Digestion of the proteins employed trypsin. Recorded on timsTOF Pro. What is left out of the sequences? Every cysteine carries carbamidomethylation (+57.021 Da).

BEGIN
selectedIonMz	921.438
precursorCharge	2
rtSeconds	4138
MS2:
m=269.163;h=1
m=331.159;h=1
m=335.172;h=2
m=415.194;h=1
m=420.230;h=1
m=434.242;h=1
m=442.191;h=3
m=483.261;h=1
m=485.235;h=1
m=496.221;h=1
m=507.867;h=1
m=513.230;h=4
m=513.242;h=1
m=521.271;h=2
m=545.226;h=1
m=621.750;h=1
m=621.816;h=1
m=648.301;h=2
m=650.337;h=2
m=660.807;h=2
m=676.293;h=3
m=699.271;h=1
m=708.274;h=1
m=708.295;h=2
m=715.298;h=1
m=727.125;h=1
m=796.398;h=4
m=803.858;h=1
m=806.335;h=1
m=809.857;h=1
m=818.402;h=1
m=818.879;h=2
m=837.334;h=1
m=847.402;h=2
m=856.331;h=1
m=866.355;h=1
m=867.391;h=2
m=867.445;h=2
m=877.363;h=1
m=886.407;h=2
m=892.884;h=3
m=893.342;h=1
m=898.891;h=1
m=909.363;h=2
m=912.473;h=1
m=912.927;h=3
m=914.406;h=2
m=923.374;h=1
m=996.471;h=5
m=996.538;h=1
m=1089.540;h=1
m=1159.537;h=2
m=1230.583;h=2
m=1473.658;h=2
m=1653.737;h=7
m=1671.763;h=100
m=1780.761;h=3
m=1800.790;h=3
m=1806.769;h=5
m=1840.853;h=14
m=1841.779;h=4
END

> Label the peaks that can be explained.
335.172 (y3) | 434.242 (y4) | 442.191 (internal-PTDQ) | 513.230 (internal-PTDQA) | 521.271 (y5) | 676.293 (internal-PTDQAY) | 796.398 (y7) | 867.445 (y8) | 912.927 (parent-NH3²⁺) | 996.471 (y9) | 1159.537 (y10) | 1230.583 (y11) | 1473.658 (y13) | 1653.737 (y15-H2O) | 1671.763 (y15)

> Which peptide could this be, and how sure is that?
AVPTDQAYEAFQSVGMK (secure)

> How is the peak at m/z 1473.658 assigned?
Ion: y13. m/z: 1473.658. Corresponds to the last 13 residues (DQAYEAFQSVGMK), charge 1+.

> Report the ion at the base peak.
For m/z 1671.763, the assignment is y15: the last 15 residues (PTDQAYEAFQSVGMK), charge 1+.